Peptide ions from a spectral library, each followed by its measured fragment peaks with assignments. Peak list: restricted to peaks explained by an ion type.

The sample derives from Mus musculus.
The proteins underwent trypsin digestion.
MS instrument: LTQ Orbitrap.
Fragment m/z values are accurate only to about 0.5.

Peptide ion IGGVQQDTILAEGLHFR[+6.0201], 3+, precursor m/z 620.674
(228.11; 82) <b3>
(327.33; 76) <b4>
(328.27; 90) <y2>
(545.34; 95) <y14+++>
(564.12; 180) <y15+++>
(582.03; 216) <y10++>
(635.38; 133) <y5>
(639.35; 99) <y11++>
(703.47; 313) <y12++>
(764.55; 161) <y6>
(767.33; 999) <y13++ or b15++>
(816.99; 87) <y14++>
(835.50; 133) <y7>
(845.43; 655) <y15++>
(865.19; 77) <y16-H2O++>
(874.02; 898) <y16++>
Confidence: secure, 99%

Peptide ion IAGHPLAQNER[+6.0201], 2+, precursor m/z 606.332
(351.28; 132) <a4>
(379.15; 205) <b4>
(380.15; 20) <b4 isotope>
(417.21; 27) <y7++>
(424.17; 14) <y3>
(476.68; 60) <y8-H2O++>
(485.87; 60) <y8++>
(514.43; 149) <y9++>
(516.27; 37) <b10++>
(549.66; 29) <y10++>
(597.37; 41) <precursor-H2O++>
(623.30; 40) <y5>
(624.44; 14) <y5 isotope>
(660.30; 36) <b7>
(833.42; 999) <y7>
(834.52; 269) <y7 isotope>
Confidence: secure, 99%

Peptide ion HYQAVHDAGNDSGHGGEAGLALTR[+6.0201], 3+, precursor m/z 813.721
(301.18; 195) <b2>
(544.52; 173) <y11++>
(599.45; 166) <b5>
(616.54; 417) <y13++>
(707.55; 281) <y7>
(708.42; 137) <y7 isotope>
(736.49; 157) <b6>
(745.54; 289) <b14++>
(774.15; 138) <b15++>
(786.14; 200) <y17-H2O++>
(795.17; 999) <y17++>
(802.37; 621) <b16++>
(851.25; 288) <b7>
(852.43; 308) <y18++>
(867.14; 147) <b17++>
(893.61; 246) <y9>
(902.47; 149) <b18++>
(912.16; 181) <y19-H2O++>
(920.97; 451) <y19++>
(950.45; 665) <y10>
(951.58; 203) <y10 isotope>
(970.43; 130) <y20++>
(1006.23; 494) <y21++>
(1023.20; 125) <b21++>
(1070.34; 257) <y22++>
(1151.78; 223) <y23++>
(1208.56; 281) <b11>
(1231.73; 140) <y13>
Confidence: secure, 99%

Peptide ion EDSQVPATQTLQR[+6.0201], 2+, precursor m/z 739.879
(442.12; 56) <b4-H2O>
(460.12; 23) <b4>
(523.49; 43) <y4>
(541.21; 200) <b5-H2O>
(559.28; 207) <b5>
(617.90; 33) <y11++>
(651.34; 22) <y5>
(709.31; 18) <b7-H2O>
(727.44; 15) <b7>
(752.52; 32) <y6>
(920.48; 999) <y8>
(921.59; 17) <y8 isotope>
(1019.52; 73) <y9>
Confidence: secure, 99%